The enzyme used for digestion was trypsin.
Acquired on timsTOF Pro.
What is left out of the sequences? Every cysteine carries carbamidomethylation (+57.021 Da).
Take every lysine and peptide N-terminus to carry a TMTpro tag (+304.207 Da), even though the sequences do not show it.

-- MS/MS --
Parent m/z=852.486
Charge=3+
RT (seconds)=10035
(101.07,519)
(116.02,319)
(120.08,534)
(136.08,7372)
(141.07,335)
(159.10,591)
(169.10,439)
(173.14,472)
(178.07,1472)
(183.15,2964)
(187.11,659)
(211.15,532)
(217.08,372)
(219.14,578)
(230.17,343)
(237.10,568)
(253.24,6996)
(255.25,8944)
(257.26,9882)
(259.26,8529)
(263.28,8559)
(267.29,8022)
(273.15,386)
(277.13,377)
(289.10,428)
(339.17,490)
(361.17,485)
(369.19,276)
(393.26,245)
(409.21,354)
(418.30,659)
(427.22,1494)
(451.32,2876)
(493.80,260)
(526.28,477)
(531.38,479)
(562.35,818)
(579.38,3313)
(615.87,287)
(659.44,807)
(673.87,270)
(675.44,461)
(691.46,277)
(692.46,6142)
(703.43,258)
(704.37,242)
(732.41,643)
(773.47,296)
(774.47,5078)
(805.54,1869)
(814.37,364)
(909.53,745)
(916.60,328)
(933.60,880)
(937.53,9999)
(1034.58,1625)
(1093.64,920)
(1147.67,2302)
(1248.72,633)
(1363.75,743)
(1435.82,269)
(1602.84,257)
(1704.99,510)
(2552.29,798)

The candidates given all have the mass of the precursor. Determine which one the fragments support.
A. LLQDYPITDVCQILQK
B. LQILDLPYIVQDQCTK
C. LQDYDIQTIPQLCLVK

Answer: A, LLQDYPITDVCQILQK. Matched fragment ions of the b and y series: 15 for A, 3 for B and 2 for C.

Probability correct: 99%
Identified fragments: 101.07 -> imm. Q, 136.08 -> imm. Y, 418.30 -> b_1, 427.22 -> int(PITD), 451.32 -> y_1, 526.28 -> int(PITDV), 531.38 -> b_2, 562.35 -> y_2-NH3, 579.38 -> y_2, 659.44 -> b_3, 675.44 -> y_3-NH3, 692.46 -> y_3, 774.47 -> b_4, 805.54 -> y_4, 909.53 -> a_5, 916.60 -> y_5-NH3, 933.60 -> y_5, 937.53 -> b_5, 1034.58 -> b_6, 1093.64 -> y_6, 1147.67 -> b_7, 1248.72 -> b_8, 1363.75 -> b_9